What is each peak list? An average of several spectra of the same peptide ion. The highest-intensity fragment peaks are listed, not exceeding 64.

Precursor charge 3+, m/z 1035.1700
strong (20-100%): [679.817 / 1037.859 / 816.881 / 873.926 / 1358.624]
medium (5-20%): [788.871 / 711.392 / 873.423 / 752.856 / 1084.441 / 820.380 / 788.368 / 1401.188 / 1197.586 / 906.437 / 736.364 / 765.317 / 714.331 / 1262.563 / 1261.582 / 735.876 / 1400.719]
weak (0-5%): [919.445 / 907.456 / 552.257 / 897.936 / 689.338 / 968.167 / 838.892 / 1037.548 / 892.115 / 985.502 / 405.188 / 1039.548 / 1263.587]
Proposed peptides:
- ETSAGNFLVEDVLEAGLPPQSALSSAEEDK [tentative]
Explained peaks: y13 2+ at 679.82, y14 2+ at 736.36, y7 at 765.32, b8 at 820.38, b9 at 919.45, y12 at 1261.58, b12 at 1262.56, b12 isotope at 1263.59, y13 at 1358.62

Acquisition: Source species: Zea mays. Ion dissociation was performed by CID.